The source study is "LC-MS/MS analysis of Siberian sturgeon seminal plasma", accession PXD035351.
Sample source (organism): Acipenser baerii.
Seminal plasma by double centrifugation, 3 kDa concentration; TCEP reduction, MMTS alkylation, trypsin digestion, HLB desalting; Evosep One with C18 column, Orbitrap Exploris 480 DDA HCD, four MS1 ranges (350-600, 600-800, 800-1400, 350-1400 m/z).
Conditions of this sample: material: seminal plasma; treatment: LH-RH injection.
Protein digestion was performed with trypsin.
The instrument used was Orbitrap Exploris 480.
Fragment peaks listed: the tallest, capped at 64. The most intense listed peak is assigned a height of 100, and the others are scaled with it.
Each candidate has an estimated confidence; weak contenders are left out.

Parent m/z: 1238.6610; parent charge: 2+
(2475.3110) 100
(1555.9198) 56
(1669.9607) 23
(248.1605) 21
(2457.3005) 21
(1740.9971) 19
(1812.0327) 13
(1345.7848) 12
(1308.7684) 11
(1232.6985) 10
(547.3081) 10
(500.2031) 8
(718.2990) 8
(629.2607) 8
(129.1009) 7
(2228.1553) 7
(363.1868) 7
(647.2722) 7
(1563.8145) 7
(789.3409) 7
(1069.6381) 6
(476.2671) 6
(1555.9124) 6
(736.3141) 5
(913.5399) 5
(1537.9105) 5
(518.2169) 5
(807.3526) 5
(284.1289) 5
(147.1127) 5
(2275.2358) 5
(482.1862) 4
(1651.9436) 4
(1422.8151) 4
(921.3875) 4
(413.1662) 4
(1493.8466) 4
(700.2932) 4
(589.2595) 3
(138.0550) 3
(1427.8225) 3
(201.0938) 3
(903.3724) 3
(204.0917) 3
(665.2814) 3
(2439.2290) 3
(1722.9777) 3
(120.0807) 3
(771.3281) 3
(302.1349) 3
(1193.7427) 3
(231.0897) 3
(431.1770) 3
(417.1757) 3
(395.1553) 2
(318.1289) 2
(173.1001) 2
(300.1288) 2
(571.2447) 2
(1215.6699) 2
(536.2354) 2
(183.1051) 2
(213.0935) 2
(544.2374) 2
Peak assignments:
- 147.1127: y(1)
- 248.1605: y(2)
- 363.1868: y(3)
- 476.2671: y(4)
- 547.3081: y(5)
- 913.5399: y(9)
- 1069.6381: y(10)
- 1232.6985: y(11)
- 1345.7848: y(12)
- 1555.9198: y(14)
- 1669.9607: y(15)
- 1740.9971: y(16)
- 1812.0327: y(17)
- 302.1349: b(3)
- 431.1770: b(4)
- 665.2814: b(6)
- 736.3141: b(7)
- 807.3526: b(8)
- 921.3875: b(9)
- 129.1009: y(1)-H2O
- 1215.6699: y(11)-NH3
- 1537.9105: y(14)-H2O
- 1651.9436: y(15)-H2O
- 1722.9777: y(16)-H2O
- 413.1662: b(4)-H2O
- 500.2031: b(5)-H2O
- 647.2722: b(6)-H2O
- 718.2990: b(7)-H2O
- 789.3409: b(8)-H2O
- 318.1289: internal TES
- 120.0807: imm F
Best candidate: EATESFAANPILYRPVAVALDTK - secure
Error: +2.6 ppm; Bonds covered: 15 of 22; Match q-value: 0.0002